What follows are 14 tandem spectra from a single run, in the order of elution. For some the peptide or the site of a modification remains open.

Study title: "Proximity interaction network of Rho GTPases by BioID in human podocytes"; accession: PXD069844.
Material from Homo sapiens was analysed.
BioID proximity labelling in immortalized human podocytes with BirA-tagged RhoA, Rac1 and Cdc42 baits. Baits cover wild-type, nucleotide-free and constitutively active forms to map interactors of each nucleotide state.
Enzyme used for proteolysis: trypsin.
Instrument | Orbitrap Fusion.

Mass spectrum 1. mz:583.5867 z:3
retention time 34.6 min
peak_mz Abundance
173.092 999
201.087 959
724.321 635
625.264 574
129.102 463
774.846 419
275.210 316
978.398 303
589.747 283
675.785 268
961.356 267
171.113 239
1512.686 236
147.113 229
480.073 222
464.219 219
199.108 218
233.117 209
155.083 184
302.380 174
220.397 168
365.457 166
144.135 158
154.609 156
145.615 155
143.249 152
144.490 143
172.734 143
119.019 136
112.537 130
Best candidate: not identified
Precursor neutral mass: 1747.738 Da

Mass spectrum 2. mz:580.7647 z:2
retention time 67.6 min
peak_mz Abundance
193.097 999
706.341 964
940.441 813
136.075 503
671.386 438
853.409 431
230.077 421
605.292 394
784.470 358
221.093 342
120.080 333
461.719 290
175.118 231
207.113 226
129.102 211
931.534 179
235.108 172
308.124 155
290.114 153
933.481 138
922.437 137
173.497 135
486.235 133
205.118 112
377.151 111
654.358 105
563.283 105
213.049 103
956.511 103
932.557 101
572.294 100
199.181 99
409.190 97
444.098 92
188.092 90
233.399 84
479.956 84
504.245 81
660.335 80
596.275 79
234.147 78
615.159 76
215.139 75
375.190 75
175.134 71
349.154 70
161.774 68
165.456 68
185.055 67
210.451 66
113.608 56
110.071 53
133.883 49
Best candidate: GYSFTTT(fo)AER
Match confidence: 0.80
Not ruled out: GYSFTT(fo)TAER, probability 0.05
Precursor neutral mass: 1159.515 Da
Peak assignments for the first candidate:
175.118 → y1
504.245 → y4
605.292 → y5
706.341 → y6
853.409 → y7
940.441 → y8
221.093 → b2
308.124 → b3
486.235 → y4-H2O
922.437 → y8-H2O
461.719 → y8-H2O++
290.114 → b3-H2O
193.097 → a2
207.113 → internal-SF-CO
235.108 → internal-SF
120.080 → imm F
136.075 → imm Y

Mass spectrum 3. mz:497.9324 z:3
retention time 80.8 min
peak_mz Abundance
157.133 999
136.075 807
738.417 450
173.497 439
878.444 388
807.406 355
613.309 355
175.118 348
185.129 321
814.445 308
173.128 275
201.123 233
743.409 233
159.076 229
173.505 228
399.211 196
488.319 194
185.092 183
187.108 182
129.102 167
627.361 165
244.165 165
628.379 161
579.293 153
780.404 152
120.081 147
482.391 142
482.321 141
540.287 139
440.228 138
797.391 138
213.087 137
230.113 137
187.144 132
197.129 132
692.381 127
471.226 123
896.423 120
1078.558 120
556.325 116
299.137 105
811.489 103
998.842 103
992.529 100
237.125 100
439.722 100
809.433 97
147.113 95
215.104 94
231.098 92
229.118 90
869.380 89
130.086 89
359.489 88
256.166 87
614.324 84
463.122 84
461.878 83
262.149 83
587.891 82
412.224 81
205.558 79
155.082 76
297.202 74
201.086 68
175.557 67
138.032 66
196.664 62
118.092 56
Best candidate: AITGASLADIM(ox)AK(cm)R
Match confidence: 0.75
Precursor neutral mass: 1490.775 Da
Peak assignments:
175.118 → y1
579.293 → y4
692.381 → y5
807.406 → y6
878.444 → y7
439.722 → y7++
1078.558 → y9
185.129 → b2
628.379 → y5-CH4SO
743.409 → y6-CH4SO
814.445 → y7-CH4SO
157.133 → a2
230.113 → internal-TGA

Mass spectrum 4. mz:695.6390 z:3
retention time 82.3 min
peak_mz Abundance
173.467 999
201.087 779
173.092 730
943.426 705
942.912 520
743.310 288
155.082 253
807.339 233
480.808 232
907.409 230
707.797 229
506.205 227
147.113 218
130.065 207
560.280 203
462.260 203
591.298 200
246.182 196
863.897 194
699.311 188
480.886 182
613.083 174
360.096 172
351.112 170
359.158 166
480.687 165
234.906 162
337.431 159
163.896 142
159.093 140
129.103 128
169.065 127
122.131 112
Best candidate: AEASIQAGAGDGEWEESEVK and a sodium ion in place of a proton (+21.982 Da), position not fixed by the fragments
Match confidence: 0.90
Precursor neutral mass: 2083.895 Da
Peak assignments:
147.113 → y1
246.182 → y2
462.260 → y4
591.298 → y5
707.797 → y13++
743.310 → y14++
807.339 → y15++
863.897 → y16++
907.409 → y17++
942.912 → y18++
201.087 → b2
359.158 → b4
129.103 → y1-H2O
173.092 → a2
159.093 → imm W

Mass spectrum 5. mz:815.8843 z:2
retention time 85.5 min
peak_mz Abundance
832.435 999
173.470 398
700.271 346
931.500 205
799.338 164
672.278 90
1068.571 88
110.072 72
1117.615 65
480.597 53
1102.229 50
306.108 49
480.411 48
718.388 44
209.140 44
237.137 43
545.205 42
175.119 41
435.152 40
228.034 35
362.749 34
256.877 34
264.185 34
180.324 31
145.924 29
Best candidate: (fo)-YNEQHVPGSPFTAR
Match confidence: 0.35
Precursor neutral mass: 1629.754 Da
Peak assignments:
175.119 → y1
832.435 → y8
931.500 → y9
1068.571 → y10
306.108 → b2
435.152 → b3
700.271 → b5
799.338 → b6
545.205 → b4-H2O
672.278 → a5
209.140 → internal-HV-CO
237.137 → internal-HV
110.072 → imm H

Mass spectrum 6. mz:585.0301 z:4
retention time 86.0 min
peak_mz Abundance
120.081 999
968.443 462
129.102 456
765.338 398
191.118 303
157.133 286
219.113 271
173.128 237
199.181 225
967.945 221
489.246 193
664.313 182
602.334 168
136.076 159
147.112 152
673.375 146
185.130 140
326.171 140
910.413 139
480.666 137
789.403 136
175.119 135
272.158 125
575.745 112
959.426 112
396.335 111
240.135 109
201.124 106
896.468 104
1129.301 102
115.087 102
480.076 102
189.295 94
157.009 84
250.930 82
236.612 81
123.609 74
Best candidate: FAALDNEEEDKEEEIIK(cm)EK
Match confidence: 0.20
Not ruled out: FAALDNEEEDK(cm)EEEIIKEK, probability 0.15
Precursor neutral mass: 2336.091 Da
Peak assignments for the first candidate:
147.112 → y1
602.334 → y9++
910.413 → y14++
967.945 → y15++
219.113 → b2
129.102 → y1-H2O
959.426 → y15-NH3++
191.118 → a2
120.081 → imm F
968.443 → y15++ M+1

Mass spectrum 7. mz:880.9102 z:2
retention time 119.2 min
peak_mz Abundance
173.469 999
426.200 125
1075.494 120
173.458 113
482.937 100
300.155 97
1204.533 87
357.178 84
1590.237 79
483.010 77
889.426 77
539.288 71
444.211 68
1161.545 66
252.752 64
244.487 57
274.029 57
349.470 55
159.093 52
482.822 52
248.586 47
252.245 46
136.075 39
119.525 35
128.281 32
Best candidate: (fo)-ASLGSLEGEAEAEASSPK
Match confidence: 0.35
Precursor neutral mass: 1759.806 Da
Peak assignments:
889.426 → y9
1075.494 → y11
1204.533 → y12
300.155 → b3
357.178 → b4
444.211 → b5
426.200 → b5-H2O
539.288 → b6-H2O

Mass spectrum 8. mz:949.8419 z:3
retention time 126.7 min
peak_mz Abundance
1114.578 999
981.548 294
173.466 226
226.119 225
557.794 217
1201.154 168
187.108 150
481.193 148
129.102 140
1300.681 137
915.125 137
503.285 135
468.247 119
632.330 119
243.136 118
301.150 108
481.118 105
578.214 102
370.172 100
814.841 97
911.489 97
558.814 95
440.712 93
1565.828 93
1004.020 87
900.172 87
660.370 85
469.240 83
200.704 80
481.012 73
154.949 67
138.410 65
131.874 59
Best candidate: GGK(cm)PGLTIQAPQLEVSVPSANIEGLEGK
Match confidence: 0.35
Precursor neutral mass: 2846.504 Da
Peak assignments:
503.285 → y5
632.330 → y6
1114.578 → y11
557.794 → y11++
1300.681 → y13
301.150 → b3
981.548 → b10
660.370 → b13++
129.102 → y1-H2O
187.108 → y2-NH3
226.119 → internal-PQ
243.136 → internal-LE
370.172 → internal-PSAN
468.247 → internal-PQLE

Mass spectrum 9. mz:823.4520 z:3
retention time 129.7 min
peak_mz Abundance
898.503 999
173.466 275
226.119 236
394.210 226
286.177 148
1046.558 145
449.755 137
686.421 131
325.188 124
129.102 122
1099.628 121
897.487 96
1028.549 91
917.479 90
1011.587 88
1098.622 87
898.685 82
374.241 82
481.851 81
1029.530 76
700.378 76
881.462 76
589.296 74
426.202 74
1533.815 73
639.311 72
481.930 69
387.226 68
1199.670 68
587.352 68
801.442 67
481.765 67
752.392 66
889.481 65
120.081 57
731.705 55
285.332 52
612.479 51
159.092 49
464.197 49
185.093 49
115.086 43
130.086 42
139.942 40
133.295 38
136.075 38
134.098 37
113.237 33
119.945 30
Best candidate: VK(cm)TPSFGISAPQVSIPDVNVNLK
Match confidence: 0.40
Precursor neutral mass: 2467.334 Da
Peak assignments:
374.241 → y3
587.352 → y5
686.421 → y6
801.442 → y7
898.503 → y8
449.755 → y8++
1011.587 → y9
1098.622 → y10
286.177 → b2
387.226 → b3
1046.558 → b10
129.102 → y1-H2O
130.086 → y1-NH3
1028.549 → b10-H2O
1029.530 → b10-NH3
185.093 → internal-PS
226.119 → internal-PQ
325.188 → internal-PQV
426.202 → internal-PDVN
639.311 → internal-PDVNVN
120.081 → imm F

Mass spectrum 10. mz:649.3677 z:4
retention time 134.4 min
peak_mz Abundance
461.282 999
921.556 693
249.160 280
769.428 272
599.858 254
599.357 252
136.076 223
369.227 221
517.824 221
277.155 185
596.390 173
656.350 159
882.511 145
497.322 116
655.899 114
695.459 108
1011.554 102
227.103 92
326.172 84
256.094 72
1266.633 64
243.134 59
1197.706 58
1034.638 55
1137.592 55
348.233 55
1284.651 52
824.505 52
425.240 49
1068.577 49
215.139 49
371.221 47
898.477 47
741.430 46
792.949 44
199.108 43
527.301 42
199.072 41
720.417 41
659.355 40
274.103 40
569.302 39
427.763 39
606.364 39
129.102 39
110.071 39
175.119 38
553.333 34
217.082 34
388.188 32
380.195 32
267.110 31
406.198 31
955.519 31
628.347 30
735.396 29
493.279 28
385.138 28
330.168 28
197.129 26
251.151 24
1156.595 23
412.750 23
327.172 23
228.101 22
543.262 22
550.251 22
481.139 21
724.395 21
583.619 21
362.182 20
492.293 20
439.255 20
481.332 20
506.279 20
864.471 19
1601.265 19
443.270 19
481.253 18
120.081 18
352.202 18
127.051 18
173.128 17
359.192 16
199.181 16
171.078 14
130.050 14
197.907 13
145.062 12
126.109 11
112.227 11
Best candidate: LYLHELLEGSEIYLPEVVKPPR
Match confidence: 0.90
Theoretical neutral mass: 2593.4156 Da; Explained intensity: 84%; Bond coverage: 18 of 21; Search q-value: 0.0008; Precursor neutral mass: 2593.442 Da; Stretches of unproven order: L1-Y2, L3-H4
Peak assignments:
175.119 → y1
369.227 → y3
497.322 → y4
596.390 → y5
695.459 → y6
348.233 → y6++
824.505 → y7
412.750 → y7++
921.556 → y8
461.282 → y8++
1034.638 → y9
517.824 → y9++
1197.706 → y10
599.357 → y10++
655.899 → y11++
720.417 → y12++
277.155 → b2
527.301 → b4
656.350 → b5
769.428 → b6
882.511 → b7
1011.554 → b8
506.279 → b8++
1068.577 → b9
1284.651 → b11
352.202 → y3-NH3
1137.592 → b10-H2O
569.302 → b10-H2O++
1266.633 → b11-H2O
628.347 → a5
741.430 → a6
127.051 → internal-GS-H2O
145.062 → internal-GS
199.072 → internal-SE-H2O
199.108 → internal-PE-CO
215.139 → internal-EL-CO
217.082 → internal-SE
227.103 → internal-PE
243.134 → internal-EL
251.151 → internal-LH
256.094 → internal-EGS-H2O
267.110 → internal-HE
274.103 → internal-EGS
326.172 → internal-PEV
330.168 → internal-SEI
362.182 → internal-LHE-H2O
380.195 → internal-LHE
388.188 → internal-EIY-H2O
406.198 → internal-EIY
425.240 → internal-PEVV
439.255 → internal-LPEV
493.279 → internal-LHEL
543.262 → internal-YLHE
553.333 → internal-PEVVK
110.071 → imm H
136.076 → imm Y
599.858 → y10++ M+1

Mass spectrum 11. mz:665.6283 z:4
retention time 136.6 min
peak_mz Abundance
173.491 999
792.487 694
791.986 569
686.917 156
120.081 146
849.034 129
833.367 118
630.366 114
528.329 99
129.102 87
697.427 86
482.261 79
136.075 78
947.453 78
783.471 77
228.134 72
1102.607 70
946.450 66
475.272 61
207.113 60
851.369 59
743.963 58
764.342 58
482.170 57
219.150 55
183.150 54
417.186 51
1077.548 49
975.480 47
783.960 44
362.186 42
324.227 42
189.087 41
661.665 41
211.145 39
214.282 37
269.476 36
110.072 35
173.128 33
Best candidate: (fo)-HPVLC(cm)QSLLPILVQHITGPVRPR
Match confidence: 0.35
Precursor neutral mass: 2658.484 Da
Peak assignments:
630.366 → y11++
686.917 → y12++
791.986 → y14++
528.329 → y14+++
362.186 → b3
475.272 → b4
764.342 → b6
851.369 → b7
1077.548 → b9
783.471 → y14-NH3++
833.367 → b7-H2O
417.186 → b7-H2O++
946.450 → b8-H2O
947.453 → b8-NH3
110.072 → imm H
792.487 → y14++ M+1

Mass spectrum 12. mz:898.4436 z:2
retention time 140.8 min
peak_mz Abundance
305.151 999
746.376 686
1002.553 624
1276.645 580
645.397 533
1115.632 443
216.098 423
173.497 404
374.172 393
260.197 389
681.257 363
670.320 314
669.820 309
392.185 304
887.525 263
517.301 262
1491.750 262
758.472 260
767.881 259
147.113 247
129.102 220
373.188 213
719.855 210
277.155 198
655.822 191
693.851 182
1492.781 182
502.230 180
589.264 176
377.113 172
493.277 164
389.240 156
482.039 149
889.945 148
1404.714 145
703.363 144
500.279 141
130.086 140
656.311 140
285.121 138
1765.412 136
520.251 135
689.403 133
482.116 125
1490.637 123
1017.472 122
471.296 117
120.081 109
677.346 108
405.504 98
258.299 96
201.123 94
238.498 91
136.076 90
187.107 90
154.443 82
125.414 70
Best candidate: (fo)-YISQC(cm)IDEIKQELK
Match confidence: 0.90
Theoretical neutral mass: 1794.8710 Da; Explained intensity: 66%; Bond coverage: 12 of 13; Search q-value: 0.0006; Precursor neutral mass: 1794.873 Da; Stretches of unproven order: Y1-I2
Peak assignments:
147.113 → y1
260.197 → y2
389.240 → y3
517.301 → y4
645.397 → y5
758.472 → y6
887.525 → y7
1002.553 → y8
1115.632 → y9
1276.645 → y10
1404.714 → y11
1491.750 → y12
746.376 → y12++
305.151 → b2
392.185 → b3
681.257 → b5
129.102 → y1-H2O
130.086 → y1-NH3
500.279 → y4-NH3
693.851 → y11-H2O++
374.172 → b3-H2O
502.230 → b4-H2O
277.155 → a2
889.945 → precursor-NH3++
201.123 → internal-IS
216.098 → internal-SQ
377.113 → internal-SQC(cm)
136.076 → imm Y

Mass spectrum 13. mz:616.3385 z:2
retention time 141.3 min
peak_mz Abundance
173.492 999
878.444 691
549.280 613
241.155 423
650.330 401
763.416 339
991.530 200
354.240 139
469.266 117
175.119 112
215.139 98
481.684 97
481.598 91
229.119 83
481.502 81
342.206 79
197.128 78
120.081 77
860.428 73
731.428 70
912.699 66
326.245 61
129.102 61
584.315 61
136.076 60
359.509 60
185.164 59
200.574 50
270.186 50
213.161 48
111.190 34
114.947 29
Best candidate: (fo)-VILDLTPNYR
Match confidence: 0.85
Theoretical neutral mass: 1230.6608 Da; Explained intensity: 66%; Bond coverage: 6 of 9; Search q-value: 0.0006; Precursor neutral mass: 1230.662 Da; Stretches of unproven order: V1-I2, P7-Y9
Peak assignments:
175.119 → y1
549.280 → y4
650.330 → y5
763.416 → y6
878.444 → y7
991.530 → y8
241.155 → b2
354.240 → b3
469.266 → b4
860.428 → y7-H2O
213.161 → a2
326.245 → a3
197.128 → internal-LT-H2O
215.139 → internal-LT
229.119 → internal-LD
342.206 → internal-ILD
136.076 → imm Y

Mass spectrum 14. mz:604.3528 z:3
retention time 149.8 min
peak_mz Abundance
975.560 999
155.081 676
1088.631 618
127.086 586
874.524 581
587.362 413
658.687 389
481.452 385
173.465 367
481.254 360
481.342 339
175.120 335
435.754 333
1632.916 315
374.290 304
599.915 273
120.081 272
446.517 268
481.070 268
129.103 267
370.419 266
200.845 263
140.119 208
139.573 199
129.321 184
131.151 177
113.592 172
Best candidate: GPVGLEGLLTTK(cm)WLLR
Match confidence: 0.40
Precursor neutral mass: 1810.037 Da
Peak assignments:
175.120 → y1
587.362 → y4
874.524 → y6
975.560 → y7
1088.631 → y8
155.081 → b2
127.086 → a2